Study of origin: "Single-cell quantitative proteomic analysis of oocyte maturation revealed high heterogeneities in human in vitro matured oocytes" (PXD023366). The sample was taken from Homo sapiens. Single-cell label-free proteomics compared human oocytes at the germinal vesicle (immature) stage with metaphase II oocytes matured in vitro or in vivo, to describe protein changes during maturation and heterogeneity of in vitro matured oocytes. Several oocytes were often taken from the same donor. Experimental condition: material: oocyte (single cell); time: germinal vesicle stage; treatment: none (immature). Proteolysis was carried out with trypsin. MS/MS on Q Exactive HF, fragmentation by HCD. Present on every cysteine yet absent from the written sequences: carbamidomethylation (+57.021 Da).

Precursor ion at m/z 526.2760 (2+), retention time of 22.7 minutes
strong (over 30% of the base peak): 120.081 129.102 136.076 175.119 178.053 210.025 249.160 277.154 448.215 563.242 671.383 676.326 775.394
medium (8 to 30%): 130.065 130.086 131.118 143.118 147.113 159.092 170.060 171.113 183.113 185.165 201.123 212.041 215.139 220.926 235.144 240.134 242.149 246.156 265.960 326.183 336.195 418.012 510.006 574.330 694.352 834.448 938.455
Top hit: IYVIDSADR 0.99
Formula: C46H74N12O16; Theoretical neutral mass: 1050.5346 Da; Error: +2.7 ppm; Share of listed intensity explained: 48%; Bond coverage: 6 of 8; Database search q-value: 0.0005; From protein: ADP-ribosylation factor-like protein 3 (ARL3, P36405); Termini: one end was not made by the enzyme; Residues the ladder does not order: S6-D8
Assigned peaks:
imm Y	136.076
y7	775.394
a2	249.160
y6	676.326
y1	175.119
b2	277.154
y4	448.215
y5	563.242
y8	938.455